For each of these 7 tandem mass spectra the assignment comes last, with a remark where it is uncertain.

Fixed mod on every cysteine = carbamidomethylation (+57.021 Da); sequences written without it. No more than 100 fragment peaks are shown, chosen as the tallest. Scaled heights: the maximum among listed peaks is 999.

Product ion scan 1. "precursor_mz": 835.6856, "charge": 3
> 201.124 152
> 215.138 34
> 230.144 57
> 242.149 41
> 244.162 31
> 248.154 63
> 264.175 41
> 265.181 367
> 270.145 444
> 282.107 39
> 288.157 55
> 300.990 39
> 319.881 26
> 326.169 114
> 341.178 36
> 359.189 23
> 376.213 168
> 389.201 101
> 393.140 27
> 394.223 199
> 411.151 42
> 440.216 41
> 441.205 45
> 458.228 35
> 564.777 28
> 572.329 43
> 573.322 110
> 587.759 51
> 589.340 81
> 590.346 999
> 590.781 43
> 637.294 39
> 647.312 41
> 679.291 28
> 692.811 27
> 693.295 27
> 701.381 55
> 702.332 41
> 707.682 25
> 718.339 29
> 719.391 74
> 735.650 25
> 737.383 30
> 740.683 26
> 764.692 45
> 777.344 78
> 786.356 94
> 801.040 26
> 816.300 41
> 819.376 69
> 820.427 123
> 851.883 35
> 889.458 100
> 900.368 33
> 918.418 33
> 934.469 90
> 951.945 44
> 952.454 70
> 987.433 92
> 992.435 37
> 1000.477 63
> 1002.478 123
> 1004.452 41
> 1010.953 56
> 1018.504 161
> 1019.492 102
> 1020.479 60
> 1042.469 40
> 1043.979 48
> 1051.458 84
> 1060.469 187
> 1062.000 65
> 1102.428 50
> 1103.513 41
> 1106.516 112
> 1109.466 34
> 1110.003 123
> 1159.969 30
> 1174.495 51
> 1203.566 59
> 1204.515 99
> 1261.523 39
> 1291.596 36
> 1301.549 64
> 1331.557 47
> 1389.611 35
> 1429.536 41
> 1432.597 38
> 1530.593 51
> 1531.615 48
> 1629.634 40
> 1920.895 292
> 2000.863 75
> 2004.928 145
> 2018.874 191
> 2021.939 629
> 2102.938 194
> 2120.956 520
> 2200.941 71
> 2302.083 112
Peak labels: 265.181: y2, 394.223: y3, 590.346: y5, 719.391: y6, 820.427: y7, 987.433: y8, 1301.549: y11, 1109.466: y19++, 288.157: b3, 389.201: b4, 737.383: b7, 1204.515: b11, 1261.523: b12, 248.154: y2-NH3, 376.213: y3-H2O, 572.329: y5-H2O, 573.322: y5-NH3, 701.381: y6-H2O, 889.458: y8-H3PO4, 1018.504: y9-H3PO4, 1203.566: y11-H3PO4, 2018.874: y18-H3PO4, 1060.469: y19-H3PO4++, 1110.003: y20-H3PO4++, 270.145: b3-H2O, 934.469: b9-H3PO4, 1106.516: b11-H3PO4, 1291.596: b13-H3PO4, 201.124: internal TV, 326.169: internal EPV, 440.216: internal PVEN
Possible identities:
1) STVTGER(+6)QS(ph)GDGQES(ph)TEPVENK(+4): probable, 95%
Mods: a heavy SILAC label on R7, phosphorylation on S9, phosphorylation on S15 and a SILAC label on K22

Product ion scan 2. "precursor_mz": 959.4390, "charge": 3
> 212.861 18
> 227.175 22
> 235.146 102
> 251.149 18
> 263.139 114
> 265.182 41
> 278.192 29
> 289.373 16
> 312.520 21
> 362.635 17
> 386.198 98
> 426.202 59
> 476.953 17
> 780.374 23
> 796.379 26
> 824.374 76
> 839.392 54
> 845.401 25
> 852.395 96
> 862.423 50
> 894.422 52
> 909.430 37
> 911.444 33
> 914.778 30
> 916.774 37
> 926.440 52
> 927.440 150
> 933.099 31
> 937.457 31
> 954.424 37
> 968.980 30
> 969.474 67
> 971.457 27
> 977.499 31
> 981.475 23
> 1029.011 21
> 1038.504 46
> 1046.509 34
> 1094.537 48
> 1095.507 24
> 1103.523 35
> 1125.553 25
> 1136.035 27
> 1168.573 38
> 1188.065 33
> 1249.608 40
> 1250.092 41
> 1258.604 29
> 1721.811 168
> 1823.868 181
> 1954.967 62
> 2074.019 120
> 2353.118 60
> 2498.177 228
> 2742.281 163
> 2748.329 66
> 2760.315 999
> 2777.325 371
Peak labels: 265.182: y3, 1095.507: y20++, 263.139: b2, 426.202: b3, 824.374: b6, 937.457: b7, 1038.504: b8, 1136.035: b19++, 1954.967: y19-H3PO4, 1046.509: y20-H3PO4++, 2353.118: y22-H3PO4, 1258.604: y23-H3PO4++, 235.146: a2, 796.379: a6
Possible identities:
1) VYYFNHITNASQWER(+6)PSGNSSS(ph)GGK(+4): outside chance, 35%
2) VYYFNHITNASQWER(+6)PSGNS(ph)SSGGK(+4): outside chance, 25%
3) VYYFNHITNASQWER(+6)PSGNSS(ph)SGGK(+4): outside chance, 20%
4) another sequence or form: outside chance, 20%
The doubt is over which residue is modified.

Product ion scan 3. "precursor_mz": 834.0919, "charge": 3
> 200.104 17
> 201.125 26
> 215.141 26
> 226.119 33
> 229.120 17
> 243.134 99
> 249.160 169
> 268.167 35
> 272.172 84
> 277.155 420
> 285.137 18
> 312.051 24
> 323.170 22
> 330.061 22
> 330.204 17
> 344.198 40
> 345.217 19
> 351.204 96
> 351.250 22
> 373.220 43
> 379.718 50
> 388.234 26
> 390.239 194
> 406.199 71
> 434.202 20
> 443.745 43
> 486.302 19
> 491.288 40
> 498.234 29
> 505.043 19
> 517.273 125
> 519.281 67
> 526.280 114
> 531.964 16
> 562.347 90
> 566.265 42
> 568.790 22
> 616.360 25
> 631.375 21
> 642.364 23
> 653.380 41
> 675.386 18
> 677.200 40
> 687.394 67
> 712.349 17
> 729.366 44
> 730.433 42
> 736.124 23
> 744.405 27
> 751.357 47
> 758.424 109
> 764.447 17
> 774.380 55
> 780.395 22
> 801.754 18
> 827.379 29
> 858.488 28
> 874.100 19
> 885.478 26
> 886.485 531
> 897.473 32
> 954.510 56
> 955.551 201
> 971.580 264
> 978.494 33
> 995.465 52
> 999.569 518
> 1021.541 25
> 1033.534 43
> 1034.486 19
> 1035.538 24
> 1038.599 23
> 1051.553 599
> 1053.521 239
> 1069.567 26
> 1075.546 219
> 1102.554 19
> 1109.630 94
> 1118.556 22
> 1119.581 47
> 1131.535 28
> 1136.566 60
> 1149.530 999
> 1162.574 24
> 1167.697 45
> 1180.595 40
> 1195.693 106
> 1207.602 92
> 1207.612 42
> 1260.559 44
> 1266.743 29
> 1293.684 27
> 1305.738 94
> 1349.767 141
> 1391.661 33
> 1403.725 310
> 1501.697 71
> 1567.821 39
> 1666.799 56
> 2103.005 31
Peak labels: 351.250: y3, 562.347: y5, 1053.521: y9, 1501.697: y13, 751.357: y13++, 616.360: b5, 687.394: b6, 344.198: b6++, 758.424: b7, 379.718: b7++, 886.485: b8, 443.745: b8++, 999.569: b9, 1195.693: b11, 1266.743: b12, 631.375: y6-H3PO4, 730.433: y7-H3PO4, 406.199: y7-NH3++, 858.488: y8-H3PO4, 955.551: y9-H3PO4, 1035.538: y9-H2O, 1136.566: y10-H3PO4, 568.790: y10-H3PO4++, 1207.602: y11-H3PO4, 1403.725: y13-H3PO4, 491.288: b9-H2O++, 1349.767: b13-H3PO4, 675.386: b13-H3PO4++, 971.580: a9, 1167.697: a11, 268.167: internal PVA
Possible identities:
1) R(+6)PIENAAQIPVAT(ph)PQVS(ph)PNTVK(+4): secure, 99%
Mods: a heavy SILAC label on R1, phosphorylation on T13, phosphorylation on S17 and a SILAC label on K22

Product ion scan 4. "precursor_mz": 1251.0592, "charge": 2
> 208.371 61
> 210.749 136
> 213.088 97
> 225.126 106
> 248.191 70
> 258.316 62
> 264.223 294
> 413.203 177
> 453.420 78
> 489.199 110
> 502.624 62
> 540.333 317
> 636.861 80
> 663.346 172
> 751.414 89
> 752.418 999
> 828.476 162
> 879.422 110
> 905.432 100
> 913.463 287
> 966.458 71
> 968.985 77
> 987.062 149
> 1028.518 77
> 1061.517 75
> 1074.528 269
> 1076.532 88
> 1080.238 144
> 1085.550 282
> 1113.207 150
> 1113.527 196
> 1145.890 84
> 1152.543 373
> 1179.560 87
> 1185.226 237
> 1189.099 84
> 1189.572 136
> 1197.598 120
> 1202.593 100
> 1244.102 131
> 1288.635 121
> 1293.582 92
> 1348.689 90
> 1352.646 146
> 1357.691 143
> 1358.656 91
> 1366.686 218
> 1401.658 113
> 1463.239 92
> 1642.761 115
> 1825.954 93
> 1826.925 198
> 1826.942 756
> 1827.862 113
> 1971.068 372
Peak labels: 264.223: y2, 1085.550: y9, 489.199: b4, 1642.761: b14
Possible identities:
1) FPEDHTAESICELLS(ph)PTDDLK(+4): outside chance, 15%
2) FPEDHTAESICELLSPT(ph)DDLK(+4): outside chance, 15%
3) EQNQTSANNM(ox)RHLTAENNQER: outside chance, 5%
4) another sequence or form: favoured, 65%

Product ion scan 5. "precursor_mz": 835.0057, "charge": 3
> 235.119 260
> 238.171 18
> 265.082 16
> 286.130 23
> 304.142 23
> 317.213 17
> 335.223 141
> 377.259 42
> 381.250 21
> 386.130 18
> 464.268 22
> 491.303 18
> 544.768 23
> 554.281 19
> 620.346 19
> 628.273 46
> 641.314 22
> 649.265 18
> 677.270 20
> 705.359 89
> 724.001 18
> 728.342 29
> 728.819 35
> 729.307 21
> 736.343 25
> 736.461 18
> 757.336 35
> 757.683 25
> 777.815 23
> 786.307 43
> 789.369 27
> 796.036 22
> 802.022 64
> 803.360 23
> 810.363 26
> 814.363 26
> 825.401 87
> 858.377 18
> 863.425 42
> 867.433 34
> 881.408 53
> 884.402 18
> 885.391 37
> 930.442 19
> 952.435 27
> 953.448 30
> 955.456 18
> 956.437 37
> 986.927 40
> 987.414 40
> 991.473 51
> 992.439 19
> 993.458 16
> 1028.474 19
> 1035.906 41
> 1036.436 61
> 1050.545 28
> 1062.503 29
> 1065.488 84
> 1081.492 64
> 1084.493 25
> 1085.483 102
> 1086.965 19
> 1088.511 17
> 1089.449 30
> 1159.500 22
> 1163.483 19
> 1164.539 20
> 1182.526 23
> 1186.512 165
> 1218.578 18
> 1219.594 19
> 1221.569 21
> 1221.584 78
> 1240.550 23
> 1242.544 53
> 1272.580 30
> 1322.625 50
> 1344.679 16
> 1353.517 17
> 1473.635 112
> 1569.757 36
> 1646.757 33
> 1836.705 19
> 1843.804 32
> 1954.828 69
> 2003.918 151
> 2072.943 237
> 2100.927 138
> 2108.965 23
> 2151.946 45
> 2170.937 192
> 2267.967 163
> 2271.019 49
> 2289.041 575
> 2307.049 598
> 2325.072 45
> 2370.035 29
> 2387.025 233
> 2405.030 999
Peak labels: 238.171: y2, 335.223: y3, 464.268: y4, 789.369: y14++, 1843.804: y16, 235.119: b2, 317.213: y3-H2O, 1646.757: y15-H3PO4, 930.442: y17-H3PO4++, 2003.918: y19-H3PO4, 2170.937: y20-H3PO4, 2267.967: y21-H3PO4, 304.142: b3-H3PO4, 1035.906: b19-H3PO4++
Possible identities:
1) HPS(ph)GSNVS(ph)FSR(+6)DTEGGEEEPSK(+4): outside chance, 35%
2) HPS(ph)GSNVSFSR(+6)DT(ph)EGGEEEPSK(+4): outside chance, 25%
3) HPSGS(ph)NVS(ph)FSR(+6)DTEGGEEEPSK(+4): outside chance, 15%
4) HPSGS(ph)NVSFSR(+6)DT(ph)EGGEEEPSK(+4): outside chance, 10%
5) another sequence or form: outside chance, 15%
The doubt is over which residue is modified.

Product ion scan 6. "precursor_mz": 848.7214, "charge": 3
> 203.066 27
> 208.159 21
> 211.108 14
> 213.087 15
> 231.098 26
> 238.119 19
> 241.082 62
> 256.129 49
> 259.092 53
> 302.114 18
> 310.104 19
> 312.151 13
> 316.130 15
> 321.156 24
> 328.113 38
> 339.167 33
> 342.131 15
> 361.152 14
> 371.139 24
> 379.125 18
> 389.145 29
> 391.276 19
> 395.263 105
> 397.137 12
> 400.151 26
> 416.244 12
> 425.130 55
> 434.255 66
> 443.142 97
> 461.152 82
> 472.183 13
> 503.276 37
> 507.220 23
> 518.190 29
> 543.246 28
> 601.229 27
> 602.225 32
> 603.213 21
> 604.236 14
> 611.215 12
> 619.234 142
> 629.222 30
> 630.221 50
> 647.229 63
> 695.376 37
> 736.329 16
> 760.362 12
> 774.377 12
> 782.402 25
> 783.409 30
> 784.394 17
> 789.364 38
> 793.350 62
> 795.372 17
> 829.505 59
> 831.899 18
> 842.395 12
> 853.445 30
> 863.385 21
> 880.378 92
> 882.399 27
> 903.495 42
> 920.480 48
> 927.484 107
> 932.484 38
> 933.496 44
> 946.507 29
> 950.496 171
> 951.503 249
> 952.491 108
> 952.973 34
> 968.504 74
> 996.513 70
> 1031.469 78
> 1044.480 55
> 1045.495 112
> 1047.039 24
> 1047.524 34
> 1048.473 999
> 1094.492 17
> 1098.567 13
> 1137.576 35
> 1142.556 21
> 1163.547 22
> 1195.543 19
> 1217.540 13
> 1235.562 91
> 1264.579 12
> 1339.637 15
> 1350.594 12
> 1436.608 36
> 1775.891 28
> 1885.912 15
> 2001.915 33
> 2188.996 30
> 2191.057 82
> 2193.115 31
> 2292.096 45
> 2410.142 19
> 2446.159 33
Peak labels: 208.159: y2, 434.255: y4, 927.484: y8, 1094.492: y9, 2001.915: y18, 1195.543: y22++, 256.129: b3, 543.246: b6, 784.394: b9, 416.244: y4-H2O, 503.276: y5-H3PO4, 829.505: y8-H3PO4, 996.513: y9-H3PO4, 774.377: y14-H3PO4++, 831.899: y15-H3PO4++, 1775.891: y16-H3PO4, 952.491: y18-H3PO4++, 1045.495: y20-H3PO4++, 2191.057: y21-H3PO4, 2292.096: y22-H3PO4, 1235.562: y23-NH3++, 238.119: b3-H2O, 339.167: b4-H2O, 760.362: b16-H3PO4++
Possible identities:
1) GPTTGEGALDLSDVHS(ph)PPK(+4)S(ph)PEGK(+4): secure, 98%
Mods: phosphorylation on S16, a SILAC label on K19, phosphorylation on S20 and a SILAC label on K24

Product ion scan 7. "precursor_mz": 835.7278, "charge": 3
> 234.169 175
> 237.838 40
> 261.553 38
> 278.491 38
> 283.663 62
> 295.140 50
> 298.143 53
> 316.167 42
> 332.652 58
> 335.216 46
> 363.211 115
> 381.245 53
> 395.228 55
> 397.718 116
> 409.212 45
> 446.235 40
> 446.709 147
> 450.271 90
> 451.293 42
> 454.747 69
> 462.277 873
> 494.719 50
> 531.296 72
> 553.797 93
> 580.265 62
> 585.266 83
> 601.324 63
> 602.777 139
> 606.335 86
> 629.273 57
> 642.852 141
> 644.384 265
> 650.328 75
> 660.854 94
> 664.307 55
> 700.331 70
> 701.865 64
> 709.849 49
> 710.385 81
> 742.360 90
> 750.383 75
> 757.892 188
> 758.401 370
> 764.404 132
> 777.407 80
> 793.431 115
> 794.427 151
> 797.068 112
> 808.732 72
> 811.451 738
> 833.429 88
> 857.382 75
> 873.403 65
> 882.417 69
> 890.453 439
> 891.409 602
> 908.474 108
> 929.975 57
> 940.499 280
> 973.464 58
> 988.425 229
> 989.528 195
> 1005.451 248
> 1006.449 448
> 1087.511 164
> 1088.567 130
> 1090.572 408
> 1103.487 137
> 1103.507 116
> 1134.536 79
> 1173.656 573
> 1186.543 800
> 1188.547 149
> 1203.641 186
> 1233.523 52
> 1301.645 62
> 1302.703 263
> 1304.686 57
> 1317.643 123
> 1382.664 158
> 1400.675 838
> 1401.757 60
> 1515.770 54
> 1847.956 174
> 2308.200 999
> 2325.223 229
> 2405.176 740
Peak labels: 462.277: y4, 629.273: y5, 742.360: y6, 857.382: y7, 988.425: y8, 494.719: y8++, 1087.511: y9, 1188.547: y10, 1301.645: y11, 664.307: b5, 332.652: b5++, 446.709: b7++, 1006.449: b8, 1103.507: b9, 602.777: b10++, 1317.643: b11, 709.849: b12++, 882.417: b15++, 531.296: y5-H3PO4, 644.384: y6-H3PO4, 890.453: y8-H3PO4, 989.528: y9-H3PO4, 1090.572: y10-H3PO4, 1203.641: y11-H3PO4, 1304.686: y12-H3PO4, 1401.757: y13-H3PO4, 758.401: y14-H3PO4++, 929.975: y17-H3PO4++, 451.293: b4-H3PO4, 283.663: b5-H3PO4++, 794.427: b7-H3PO4, 397.718: b7-H3PO4++, 908.474: b8-H3PO4, 454.747: b8-H3PO4++, 1186.543: b10-H2O, 553.797: b10-H3PO4++, 650.328: b11-H2O++, 1400.675: b12-H2O, 660.854: b12-H3PO4++, 710.385: b13-H3PO4++, 750.383: b13-H2O++, 833.429: b15-H3PO4++, 873.403: b15-H2O++, 973.464: b17-H3PO4++
Possible identities:
1) R(+6)R(+6)GS(ph)DIDNPTLTVMDIS(ph)PPSR(+6): secure, 99%
Mods: a heavy SILAC label on R1, a heavy SILAC label on R2, phosphorylation on S4, phosphorylation on S17 and a heavy SILAC label on R21

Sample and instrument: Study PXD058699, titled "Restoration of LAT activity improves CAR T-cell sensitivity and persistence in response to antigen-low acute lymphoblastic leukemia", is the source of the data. Organism: Homo sapiens. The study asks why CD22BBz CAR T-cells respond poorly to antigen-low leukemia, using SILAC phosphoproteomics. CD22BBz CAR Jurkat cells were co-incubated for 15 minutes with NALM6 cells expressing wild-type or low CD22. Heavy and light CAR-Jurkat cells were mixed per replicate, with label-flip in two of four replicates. Cleavage enzyme: trypsin. The mass spectrometer was Q Exactive HF-X. The software merged each recognised isotope cluster into one peak at charge 1.